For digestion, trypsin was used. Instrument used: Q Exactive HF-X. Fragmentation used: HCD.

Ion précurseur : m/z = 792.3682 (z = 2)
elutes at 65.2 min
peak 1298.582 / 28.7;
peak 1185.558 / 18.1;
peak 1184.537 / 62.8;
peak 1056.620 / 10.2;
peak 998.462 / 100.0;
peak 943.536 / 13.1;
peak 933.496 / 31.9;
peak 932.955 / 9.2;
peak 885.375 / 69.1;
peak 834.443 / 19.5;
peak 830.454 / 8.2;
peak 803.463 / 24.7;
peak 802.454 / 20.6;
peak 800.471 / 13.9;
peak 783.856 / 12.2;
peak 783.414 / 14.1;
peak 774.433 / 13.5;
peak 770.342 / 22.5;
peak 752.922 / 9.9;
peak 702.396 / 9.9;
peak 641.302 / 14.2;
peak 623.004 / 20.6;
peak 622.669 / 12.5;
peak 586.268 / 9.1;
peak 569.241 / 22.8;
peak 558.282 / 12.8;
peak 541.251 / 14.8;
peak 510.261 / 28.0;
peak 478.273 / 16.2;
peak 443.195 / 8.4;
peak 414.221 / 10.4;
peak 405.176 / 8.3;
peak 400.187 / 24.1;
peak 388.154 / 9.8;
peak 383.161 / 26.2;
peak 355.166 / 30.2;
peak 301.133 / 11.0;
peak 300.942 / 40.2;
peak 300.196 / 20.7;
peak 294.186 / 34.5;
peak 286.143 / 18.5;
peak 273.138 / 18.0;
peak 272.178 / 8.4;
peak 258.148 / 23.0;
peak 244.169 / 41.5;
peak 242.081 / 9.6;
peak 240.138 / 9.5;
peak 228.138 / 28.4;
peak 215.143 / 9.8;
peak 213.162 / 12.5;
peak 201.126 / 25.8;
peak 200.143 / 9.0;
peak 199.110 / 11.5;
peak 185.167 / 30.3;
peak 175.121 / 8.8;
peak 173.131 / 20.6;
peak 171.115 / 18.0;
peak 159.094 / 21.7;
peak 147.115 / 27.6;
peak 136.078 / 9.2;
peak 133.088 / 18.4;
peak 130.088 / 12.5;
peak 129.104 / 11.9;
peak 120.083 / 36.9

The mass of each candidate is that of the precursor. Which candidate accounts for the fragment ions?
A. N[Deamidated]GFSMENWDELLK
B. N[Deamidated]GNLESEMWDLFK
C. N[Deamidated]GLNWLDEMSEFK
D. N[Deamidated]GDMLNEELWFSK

C: N[Deamidated]GLNWLDEMSEFK.

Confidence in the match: 0.95
Matched peaks: 120.083 immonium F; 129.104 y1-H2O; 130.088 y1-NH3; 147.115 y1; 159.094 immonium W; 171.115 int(GL); 200.143 int(LN-CO); 228.138 int(LN); 258.148 a3; 273.138 int(NW-CO); 286.143 b3; 294.186 y2; 301.133 int(NW); 383.161 b4-NH3; 400.187 b4; 414.221 int(LNW); 443.195 y7++; 510.261 y4; 569.241 b5-NH3; 586.268 b5; 641.302 y5; 770.342 y6; 783.856 prec-NH3++; 885.375 y7; 998.462 y8; 1184.537 y9; 1298.582 y10